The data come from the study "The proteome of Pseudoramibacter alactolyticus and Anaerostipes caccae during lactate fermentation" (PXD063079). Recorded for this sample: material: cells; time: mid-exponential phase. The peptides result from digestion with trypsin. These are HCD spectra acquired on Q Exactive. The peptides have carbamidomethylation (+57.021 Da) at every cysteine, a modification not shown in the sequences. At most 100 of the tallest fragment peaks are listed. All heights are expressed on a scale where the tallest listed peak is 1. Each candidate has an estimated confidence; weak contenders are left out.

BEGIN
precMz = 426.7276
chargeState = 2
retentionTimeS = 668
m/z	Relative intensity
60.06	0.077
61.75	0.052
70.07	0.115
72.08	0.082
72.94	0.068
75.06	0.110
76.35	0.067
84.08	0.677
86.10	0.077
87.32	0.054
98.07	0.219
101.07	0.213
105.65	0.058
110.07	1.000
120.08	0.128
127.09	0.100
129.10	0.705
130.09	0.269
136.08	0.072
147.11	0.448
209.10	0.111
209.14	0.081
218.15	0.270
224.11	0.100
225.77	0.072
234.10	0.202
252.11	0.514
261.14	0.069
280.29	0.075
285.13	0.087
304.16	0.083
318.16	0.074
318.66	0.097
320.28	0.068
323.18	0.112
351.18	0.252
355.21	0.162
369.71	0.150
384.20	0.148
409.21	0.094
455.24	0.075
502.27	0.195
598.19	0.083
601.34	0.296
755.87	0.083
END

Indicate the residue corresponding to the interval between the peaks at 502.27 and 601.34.
The step is 99.07; valine (V) has residue mass 99.07 and matches it.

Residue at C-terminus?
Lysine (K).

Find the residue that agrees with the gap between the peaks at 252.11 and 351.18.
The step is 99.07; valine (V) has residue mass 99.07 and matches it.

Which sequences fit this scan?
GGHVFHAK
Confidence: high, 99%
Other contenders: none close

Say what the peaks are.
* 147.11 = y1
* 218.15 = y2
* 355.21 = y3
* 502.27 = y4
* 601.34 = y5
* 369.71 = y6 2+
* 252.11 = b3
* 351.18 = b4
* 318.16 = b6 2+
* 129.10 = y1-H2O
* 130.09 = y1-NH3
* 234.10 = b3-H2O
* 224.11 = a3
* 323.18 = a4
* 209.10 = internal HA
* 285.13 = internal FH
* 384.20 = internal HVF
* 455.24 = internal VFHA
* 72.08 = imm(V)
* 84.08 = imm(K-NH3)
* 110.07 = imm(H)
* 120.08 = imm(F)

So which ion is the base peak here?
It is imm(H) at m/z 110.07: the immonium ion of histidine.

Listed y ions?
y1, y2, y3, y4, y5 and y6.

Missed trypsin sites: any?
None.

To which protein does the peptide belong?
Putative iron-sulfur cluster-binding protein (HMP0721_2473, E6MKD7, Pseudoramibacter alactolyticus), residues 82 to 89.